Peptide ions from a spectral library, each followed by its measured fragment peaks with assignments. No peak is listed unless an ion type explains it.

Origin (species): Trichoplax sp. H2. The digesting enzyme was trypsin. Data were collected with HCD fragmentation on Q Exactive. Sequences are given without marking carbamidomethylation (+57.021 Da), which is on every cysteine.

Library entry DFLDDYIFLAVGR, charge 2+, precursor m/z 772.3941
120.0809|22 (imm(F))
136.0755|10 (imm(Y))
175.1183|11 (y1)
185.1286|2 (internal LA)
215.1133|3 (y2-NH3)
229.1174|2 (internal LD)
232.1398|26 (y2)
235.1070|100 (a2)
251.1024|2 (internal DY-CO)
263.1020|58 (b2)
279.0972|3 (internal DY)
331.2082|13 (y3)
344.1453|10 (internal LDD)
376.1869|11 (b3)
394.1218|3 (internal DDY)
402.2440|27 (y4)
473.2004|3 (b4-H2O)
507.2054|4 (internal LDDY)
515.3245|17 (y5)
662.3975|51 (y6)
775.4810|34 (y7)
938.5468|17 (y8)
1053.5756|21 (y9)
1168.5986|50 (y10)
1281.6796|15 (y11)
Confidence in the match: almost certain